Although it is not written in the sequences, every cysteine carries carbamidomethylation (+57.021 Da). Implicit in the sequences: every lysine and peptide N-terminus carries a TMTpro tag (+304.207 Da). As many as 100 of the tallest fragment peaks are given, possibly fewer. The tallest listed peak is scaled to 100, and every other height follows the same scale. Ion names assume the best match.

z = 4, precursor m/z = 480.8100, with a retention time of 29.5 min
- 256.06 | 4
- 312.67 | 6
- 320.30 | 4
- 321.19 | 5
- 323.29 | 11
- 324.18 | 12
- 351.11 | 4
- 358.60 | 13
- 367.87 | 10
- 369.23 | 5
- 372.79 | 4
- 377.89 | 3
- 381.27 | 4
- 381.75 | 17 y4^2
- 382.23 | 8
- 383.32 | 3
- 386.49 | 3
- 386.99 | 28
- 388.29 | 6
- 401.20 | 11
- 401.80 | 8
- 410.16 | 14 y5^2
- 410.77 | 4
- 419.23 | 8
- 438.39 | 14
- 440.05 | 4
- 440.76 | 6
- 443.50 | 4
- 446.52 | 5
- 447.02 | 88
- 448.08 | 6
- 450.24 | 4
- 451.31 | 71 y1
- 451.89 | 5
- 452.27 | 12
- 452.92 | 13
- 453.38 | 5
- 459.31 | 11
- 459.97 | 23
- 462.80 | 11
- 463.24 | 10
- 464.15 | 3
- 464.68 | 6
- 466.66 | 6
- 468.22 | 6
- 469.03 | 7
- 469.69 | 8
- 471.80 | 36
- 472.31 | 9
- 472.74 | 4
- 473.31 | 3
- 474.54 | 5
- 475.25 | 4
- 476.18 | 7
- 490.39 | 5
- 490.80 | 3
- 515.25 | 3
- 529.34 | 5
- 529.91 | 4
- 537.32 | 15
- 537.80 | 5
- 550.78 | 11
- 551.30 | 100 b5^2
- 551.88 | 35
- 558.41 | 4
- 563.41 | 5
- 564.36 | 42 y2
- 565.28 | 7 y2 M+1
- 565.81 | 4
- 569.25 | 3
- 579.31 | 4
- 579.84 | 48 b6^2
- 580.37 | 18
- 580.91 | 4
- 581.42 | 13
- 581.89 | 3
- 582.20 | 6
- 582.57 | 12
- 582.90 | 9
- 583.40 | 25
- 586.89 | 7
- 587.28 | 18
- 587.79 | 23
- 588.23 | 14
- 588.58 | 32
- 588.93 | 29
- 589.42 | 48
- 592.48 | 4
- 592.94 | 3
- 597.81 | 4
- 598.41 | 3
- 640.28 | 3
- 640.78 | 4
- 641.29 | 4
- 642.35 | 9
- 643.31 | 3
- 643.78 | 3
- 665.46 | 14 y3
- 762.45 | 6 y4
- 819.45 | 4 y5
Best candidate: KIGGHGPTLK
Assignment confidence: 90%
Mods: only the fixed ones; Precursor error: -1.5 ppm; Matched intensity: 27%; Bonds covered: 5 of 9; Protein match: Thioredoxin reductase 1, cytoplasmic (TXNRD1, Q16881); Species: Homo sapiens; Precursor neutral mass: 1919.211 Da; Residues whose order the peaks leave open: K1-H5

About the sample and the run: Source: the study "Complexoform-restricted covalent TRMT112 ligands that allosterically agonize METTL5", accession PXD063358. The sample derives from Homo sapiens. Enzymatic digestion was performed using trypsin. Fragmented using CID. MS2 resolution: low (0.5 m/z tolerance).